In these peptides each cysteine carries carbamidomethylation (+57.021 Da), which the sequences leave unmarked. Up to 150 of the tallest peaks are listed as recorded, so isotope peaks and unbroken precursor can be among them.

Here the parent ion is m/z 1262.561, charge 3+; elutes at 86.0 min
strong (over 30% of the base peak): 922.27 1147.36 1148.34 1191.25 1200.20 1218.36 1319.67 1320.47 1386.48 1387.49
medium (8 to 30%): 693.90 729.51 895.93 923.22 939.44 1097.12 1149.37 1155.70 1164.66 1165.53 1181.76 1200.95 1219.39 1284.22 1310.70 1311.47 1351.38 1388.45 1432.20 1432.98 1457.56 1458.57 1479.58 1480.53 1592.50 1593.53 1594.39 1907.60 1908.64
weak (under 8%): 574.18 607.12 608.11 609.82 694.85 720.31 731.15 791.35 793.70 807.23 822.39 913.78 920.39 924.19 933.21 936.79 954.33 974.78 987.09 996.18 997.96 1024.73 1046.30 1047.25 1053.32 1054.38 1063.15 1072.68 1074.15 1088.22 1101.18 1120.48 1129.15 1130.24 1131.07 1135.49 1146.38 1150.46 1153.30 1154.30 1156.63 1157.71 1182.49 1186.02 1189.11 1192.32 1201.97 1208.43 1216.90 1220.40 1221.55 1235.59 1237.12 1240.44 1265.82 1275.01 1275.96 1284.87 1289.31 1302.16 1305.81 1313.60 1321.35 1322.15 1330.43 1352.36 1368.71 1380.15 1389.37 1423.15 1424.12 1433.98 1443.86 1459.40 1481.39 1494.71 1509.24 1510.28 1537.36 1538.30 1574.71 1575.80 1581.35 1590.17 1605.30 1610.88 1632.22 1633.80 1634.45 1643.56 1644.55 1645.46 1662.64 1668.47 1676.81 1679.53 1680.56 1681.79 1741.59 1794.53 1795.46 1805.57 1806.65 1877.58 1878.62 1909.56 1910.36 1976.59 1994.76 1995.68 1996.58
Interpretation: DASSYLMMEHVSGALSDLSFGEAPAAPQPSMSSEER picked at isotope +1 - high, 90%
Theoretical neutral mass: 3783.6702 Da; Share of listed intensity explained: 60%; Residues whose order the peaks leave open: D1-M7, M8-S12, D17-L18, G21-E22, P24-A25, P27-Q28, P29-M31, S32-R36
Fragment ions: 607.12 y5+, 693.90 y13++, 729.51 y14++, 807.23 y7-H2O+, 895.93 y17++, 922.27 y8+, 923.22 y8+ isotope, 939.44 y18++, 997.96 b19++, 1053.32 y20++, 1097.12 y21++, 1147.36 y10+, 1148.34 y10+ isotope, 1164.66 b22++, 1189.11 y23++, 1200.20 b23++ or y34+++, 1218.36 y11+, 1219.39 y11+ isotope, 1284.22 b25++, 1310.70 y26++ or b26-H2O++, 1319.67 b26++, 1351.38 b12+, 1352.36 b12+ isotope, 1386.48 y13+, 1387.49 y13+ isotope, 1432.20 b28++, 1457.56 y14+, 1458.57 y14+ isotope, 1479.58 b14+, 1509.24 y29++, 1592.50 b15+, 1593.53 b15+ isotope, 1643.56 y16+, 1644.55 y16+ isotope, 1679.53 b16+, 1680.56 b16+ isotope, 1907.60 b18+, 1908.64 b18+ isotope, 1994.76 b19+, 1995.68 b19+ isotope

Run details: Protein digestion was performed with trypsin. Peptide fragmentation: CID. Low-resolution MS/MS; allow 0.5 m/z on fragment masses.